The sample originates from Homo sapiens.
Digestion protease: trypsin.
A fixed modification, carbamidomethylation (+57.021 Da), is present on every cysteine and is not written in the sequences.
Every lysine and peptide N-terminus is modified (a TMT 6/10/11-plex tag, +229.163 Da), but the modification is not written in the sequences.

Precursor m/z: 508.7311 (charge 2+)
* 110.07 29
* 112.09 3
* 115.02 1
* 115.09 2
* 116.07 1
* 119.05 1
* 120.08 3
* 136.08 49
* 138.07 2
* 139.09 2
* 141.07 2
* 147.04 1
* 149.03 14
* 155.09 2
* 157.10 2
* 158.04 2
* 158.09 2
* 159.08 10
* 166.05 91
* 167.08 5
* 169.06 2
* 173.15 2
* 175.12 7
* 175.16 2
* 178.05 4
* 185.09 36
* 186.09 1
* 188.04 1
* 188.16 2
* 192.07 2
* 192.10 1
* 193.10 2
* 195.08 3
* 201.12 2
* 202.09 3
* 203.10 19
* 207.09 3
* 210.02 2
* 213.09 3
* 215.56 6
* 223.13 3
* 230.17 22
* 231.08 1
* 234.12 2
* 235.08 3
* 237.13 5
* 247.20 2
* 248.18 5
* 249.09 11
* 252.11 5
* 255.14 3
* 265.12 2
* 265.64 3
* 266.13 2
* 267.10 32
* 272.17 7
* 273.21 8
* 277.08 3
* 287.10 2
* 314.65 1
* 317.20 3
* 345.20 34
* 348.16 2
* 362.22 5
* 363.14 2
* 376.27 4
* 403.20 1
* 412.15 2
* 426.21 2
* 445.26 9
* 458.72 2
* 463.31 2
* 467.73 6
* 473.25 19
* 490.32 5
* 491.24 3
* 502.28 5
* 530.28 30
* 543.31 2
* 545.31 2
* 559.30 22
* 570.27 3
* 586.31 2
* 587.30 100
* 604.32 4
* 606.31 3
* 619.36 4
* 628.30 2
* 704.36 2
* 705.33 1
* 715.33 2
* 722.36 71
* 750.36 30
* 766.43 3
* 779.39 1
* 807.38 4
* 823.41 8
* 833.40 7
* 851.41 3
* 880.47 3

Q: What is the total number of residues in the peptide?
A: The peptide is 7 residues long.

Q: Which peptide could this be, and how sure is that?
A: DQGGYTM[+15.9949] (confidence 99%)

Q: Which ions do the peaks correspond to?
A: 136.08 [Y immonium], 158.09 [internal QG-CO], 166.05 [y_1], 186.09 [internal QG], 203.10 [y_2-CH4SO], 230.17 [cleaved tag], 249.09 [y_2-H2O], 265.12 [internal YT], 267.10 [y_2], 317.20 [a_1], 345.20 [b_1], 412.15 [y_3-H2O], 445.26 [a_2], 473.25 [b_2], 502.28 [a_3], 530.28 [b_3], 559.30 [a_4], 570.27 [b_4-NH3], 587.30 [b_4], 722.36 [a_5], 750.36 [b_5], 823.41 [a_6], 833.40 [b_6-H2O], 851.41 [b_6]

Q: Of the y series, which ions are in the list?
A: y1 and y2.

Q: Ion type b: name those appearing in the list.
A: b1, b2, b3, b4, b5 and b6.